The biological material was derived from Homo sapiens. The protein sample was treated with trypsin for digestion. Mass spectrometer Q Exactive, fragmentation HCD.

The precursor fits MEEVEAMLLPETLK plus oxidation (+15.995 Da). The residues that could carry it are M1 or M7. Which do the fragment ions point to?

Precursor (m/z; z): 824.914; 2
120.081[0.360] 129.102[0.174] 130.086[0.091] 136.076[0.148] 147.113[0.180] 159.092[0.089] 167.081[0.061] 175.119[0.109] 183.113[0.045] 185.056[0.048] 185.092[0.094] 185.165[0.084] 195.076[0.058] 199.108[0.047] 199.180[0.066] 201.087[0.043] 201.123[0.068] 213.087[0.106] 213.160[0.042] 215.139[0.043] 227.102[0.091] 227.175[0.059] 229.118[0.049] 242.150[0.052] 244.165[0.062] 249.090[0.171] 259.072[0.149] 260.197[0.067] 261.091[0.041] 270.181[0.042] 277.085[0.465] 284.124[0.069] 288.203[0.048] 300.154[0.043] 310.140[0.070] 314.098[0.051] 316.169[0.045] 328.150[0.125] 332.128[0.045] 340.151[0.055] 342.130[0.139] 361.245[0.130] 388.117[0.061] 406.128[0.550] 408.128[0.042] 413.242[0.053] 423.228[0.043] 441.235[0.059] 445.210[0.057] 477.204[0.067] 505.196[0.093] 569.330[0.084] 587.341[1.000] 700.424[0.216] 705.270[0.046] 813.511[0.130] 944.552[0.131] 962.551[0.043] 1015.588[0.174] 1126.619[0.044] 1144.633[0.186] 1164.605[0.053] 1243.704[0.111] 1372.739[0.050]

M1 is the modified position, so the peptide reads M(ox)EEVEAMLLPETLK. Modification at M1 explains b2 at 277.085, b3 at 406.128 and y10 at 1144.633; modification at M7 does not.

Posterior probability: 99%
Assignments: y1-H2O = 129.102 | y1-NH3 = 130.086 | y1 = 147.113 | internal PE-CO = 199.108 | internal LL-CO = 199.180 | internal EA = 201.087 | internal EV-CO = 201.123 | b2-CH4SO = 213.087 | internal TL = 215.139 | internal PE = 227.102 | internal LL = 227.175 | internal EV = 229.118 | a2 = 249.090 | b2-H2O = 259.072 | y2 = 260.197 | b2 = 277.085 | internal VEA = 300.154 | internal PET-H2O = 310.140 | internal AML = 316.169 | internal PET = 328.150 | internal EAM = 332.128 | b3-CH4SO = 342.130 | y3 = 361.245 | b3-H2O = 388.117 | b3 = 406.128 | internal LPET = 441.235 | internal EAML = 445.210 | a4 = 477.204 | b4 = 505.196 | y5-H2O = 569.330 | y5 = 587.341 | y6 = 700.424 | b6 = 705.270 | y7 = 813.511 | y8 = 944.552 | y9 = 1015.588 | y10-H2O = 1126.619 | y10 = 1144.633 | y11 = 1243.704 | y12 = 1372.739